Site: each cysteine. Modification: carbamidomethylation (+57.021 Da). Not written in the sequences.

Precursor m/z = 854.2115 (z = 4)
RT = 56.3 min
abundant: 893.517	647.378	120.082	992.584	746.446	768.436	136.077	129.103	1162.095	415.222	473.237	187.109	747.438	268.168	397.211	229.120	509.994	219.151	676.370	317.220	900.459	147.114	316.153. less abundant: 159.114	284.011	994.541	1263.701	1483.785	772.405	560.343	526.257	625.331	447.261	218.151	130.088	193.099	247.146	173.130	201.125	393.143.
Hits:
1) VSVEVEKPREELFQLFGYGDVVFVSKDVAK - 0.90
PTMs: none | Formula: C158H245N37O47 | Bonds covered: 14 of 29 | Source protein: Ketohexokinase (KHK, P50053) | Position in protein: 168-197 | Species: Homo sapiens | Neutral mass: 3412.817 Da
Interpreted peaks:
* 120.082 = Imm-F
* 129.103 = y1-H2O
* 130.088 = y1-NH3
* 136.077 = Imm-Y
* 147.114 = y1
* 159.114 = y3^2
* 187.109 = b2
* 201.125 = y2-NH3
* 218.151 = y2
* 219.151 = int. VF-CO
* 229.120 = int. VE
* 247.146 = int. VF
* 268.168 = b3-H2O
* 316.153 = int. SVE
* 317.220 = y3
* 393.143 = int. GYGD
* 397.211 = b4-H2O
* 415.222 = b4
* 447.261 = y8^2
* 560.343 = y5
* 625.331 = int. PREEL
* 647.378 = y6
* 746.446 = y7
* 772.405 = int. PREELF
* 893.517 = y8
* 992.584 = y9
* 994.541 = b17^2
* 1162.095 = b20^2
* 1263.701 = y12
* 1483.785 = y14

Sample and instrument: Sample species: Homo sapiens. The digestion used trypsin. Fragmented using HCD.